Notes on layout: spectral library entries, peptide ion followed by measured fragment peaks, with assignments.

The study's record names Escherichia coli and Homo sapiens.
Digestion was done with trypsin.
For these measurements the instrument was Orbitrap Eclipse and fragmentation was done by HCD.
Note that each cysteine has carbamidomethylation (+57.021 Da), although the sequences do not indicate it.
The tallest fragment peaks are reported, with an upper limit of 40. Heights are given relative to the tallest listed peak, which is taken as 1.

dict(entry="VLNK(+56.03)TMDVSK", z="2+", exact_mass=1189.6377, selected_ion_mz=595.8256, peaks=[(86.096,0.33,"imm L/I"),(110.071,0.10),(120.081,0.14),(129.102,0.43,"y1-H2O"),(136.076,0.48),(140.107,0.41),(147.113,0.18,"y1"),(155.118,0.14),(159.113,0.20,"internal VS-CO"),(175.119,0.19),(185.165,1.00,"a2"),(187.108,0.11,"internal VS"),(187.144,0.23),(203.121,0.15),(213.160,0.51,"b2"),(234.145,0.19,"y2"),(244.166,0.28),(284.197,0.20),(299.172,0.23,"internal NK(+56.03)"),(488.247,0.14),(489.751,0.13,"y8²⁺"),(516.292,0.21),(533.713,0.10),(543.326,0.12),(547.284,0.13),(579.281,0.14,"y5"),(680.329,0.41,"y6"),(753.887,0.19),(774.411,0.17),(793.406,0.23),(811.400,0.11),(864.449,0.21,"y7"),(906.488,0.10),(946.408,0.19),(961.472,0.10,"y8-NH3"),(975.445,0.13),(977.525,0.33),(978.499,0.67,"y8"),(1004.501,0.17),(1041.567,0.12)])
ID confidence: 90%

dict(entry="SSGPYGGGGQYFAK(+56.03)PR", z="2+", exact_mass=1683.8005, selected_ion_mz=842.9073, peaks=[(127.086,0.07,"internal GP-CO"),(129.102,0.12),(136.076,0.07,"imm Y"),(140.107,0.06),(155.081,0.10,"internal GP"),(175.119,0.08,"y1"),(181.550,0.08),(214.082,0.04,"b3-H2O"),(233.128,0.17,"internal PY-CO"),(255.145,0.05,"y2-NH3"),(261.123,0.06,"internal PY"),(272.172,0.40,"y2"),(290.150,0.04),(311.135,0.04,"b4-H2O"),(318.145,0.08,"internal GPY"),(375.166,0.04,"internal GPYG"),(456.293,0.18,"y3"),(464.215,0.06,"a5"),(492.209,0.04,"b5"),(527.330,0.19,"y4"),(531.220,0.05,"b6-H2O"),(622.367,0.05),(674.398,0.23,"y5"),(727.364,0.24,"y13²⁺"),(755.875,0.15,"y14²⁺"),(759.367,0.04),(825.298,0.04),(833.903,0.04,"parent-H2O²⁺"),(837.461,0.27,"y6"),(965.519,0.09,"y7"),(1022.541,0.18,"y8"),(1079.562,0.34,"y9"),(1131.526,0.04),(1136.583,0.56,"y10"),(1139.456,0.04),(1141.582,0.07),(1176.582,0.04,"y11-NH3"),(1193.604,1.00,"y11"),(1356.668,0.26,"y12"),(1517.723,0.04)])
ID confidence: 90%

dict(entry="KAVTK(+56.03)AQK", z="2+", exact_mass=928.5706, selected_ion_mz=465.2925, peaks=[(84.044,0.03,"imm Q-NH3"),(84.081,1.00,"imm K-NH3"),(101.071,0.05,"imm Q"),(101.107,0.08,"a1"),(110.071,0.03),(129.102,0.93,"y1-H2O"),(130.086,0.09,"y1-NH3"),(140.107,0.16),(147.113,0.16,"y1"),(155.118,0.09),(182.129,0.05,"b2-H2O"),(183.113,0.11,"b2-NH3"),(183.149,0.04),(200.139,0.08,"b2"),(240.134,0.06),(257.161,0.06,"y2-H2O"),(258.145,0.09,"y2-NH3"),(275.172,0.08,"y2"),(281.197,0.05,"b3-H2O"),(286.176,0.08,"internal TK(+56.03)"),(299.208,0.06,"b3"),(346.209,0.17,"y3"),(357.214,0.08,"y6-NH3²⁺"),(367.234,0.05),(384.225,0.03,"internal K(+56.03)AQ"),(400.256,0.03,"b4"),(438.271,0.05),(456.284,0.08,"parent-H2O²⁺"),(456.780,0.22,"parent-NH3²⁺"),(485.273,0.03,"internal TK(+56.03)AQ"),(527.319,0.05),(530.330,0.12,"y4"),(584.377,0.05,"b5"),(631.377,0.31,"y5"),(655.414,0.08,"b6"),(730.445,0.44,"y6"),(783.472,0.06,"b7"),(784.461,0.06,"y7-NH3"),(801.482,0.58,"y7"),(811.467,0.04)])
ID confidence: 90%